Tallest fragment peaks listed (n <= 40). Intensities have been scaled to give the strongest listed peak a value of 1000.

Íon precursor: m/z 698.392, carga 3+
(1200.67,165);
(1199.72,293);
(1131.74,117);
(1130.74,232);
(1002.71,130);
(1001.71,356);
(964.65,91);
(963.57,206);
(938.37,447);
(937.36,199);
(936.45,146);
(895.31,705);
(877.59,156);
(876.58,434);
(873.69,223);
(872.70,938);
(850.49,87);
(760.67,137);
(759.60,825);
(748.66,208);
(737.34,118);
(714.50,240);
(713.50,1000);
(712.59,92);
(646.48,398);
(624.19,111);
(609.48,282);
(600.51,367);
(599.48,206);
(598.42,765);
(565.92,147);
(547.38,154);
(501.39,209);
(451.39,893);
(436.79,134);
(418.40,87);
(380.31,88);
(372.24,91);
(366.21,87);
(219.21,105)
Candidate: (+304.21)-LEVIIEESYDFK(+304.21) [0.99]
Modified residues: an iTRAQ 8-plex tag on the N-terminus and an iTRAQ 8-plex tag on K12 | Chemical formula: C83[13C]14H153N19[15N]2O29 | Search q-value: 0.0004 | Observed mass: 2092.154 Da
Ion assignments:
m/z 713.50: y3
m/z 872.70: b5
m/z 451.39: y1
m/z 759.60: b4
m/z 598.42: y2
m/z 876.58: y4
m/z 646.48: b3
m/z 600.51: b8-18^2
m/z 1001.71: b6
m/z 1199.72: b8-18
m/z 609.48: b8^2
m/z 714.50: y3+i
m/z 1130.74: b7
m/z 873.69: b5+i
m/z 501.39: b6^2
m/z 748.66: b10^2
m/z 963.57: y5
m/z 599.48: y2+i
m/z 1200.67: b8-18+i
m/z 877.59: y4+i
m/z 547.38: b2
m/z 565.92: b7^2
m/z 760.67: b4+i
m/z 1002.71: b6+i
m/z 1131.74: b7+i
m/z 964.65: y5+i
m/z 380.31: b4^2
m/z 418.40: b1

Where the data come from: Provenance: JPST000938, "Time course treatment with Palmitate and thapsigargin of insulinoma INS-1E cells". The sample was obtained from Rattus rattus. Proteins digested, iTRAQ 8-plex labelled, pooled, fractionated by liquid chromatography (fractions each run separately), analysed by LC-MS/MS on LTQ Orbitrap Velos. Recorded for this sample: material: INS-1E insulinoma cells; strain: INS-1E. Enzymatic digestion was performed using trypsin. Peptides were fragmented with CID and the spectra were recorded on LTQ Orbitrap Velos. Fragment m/z values are accurate only to about 0.5.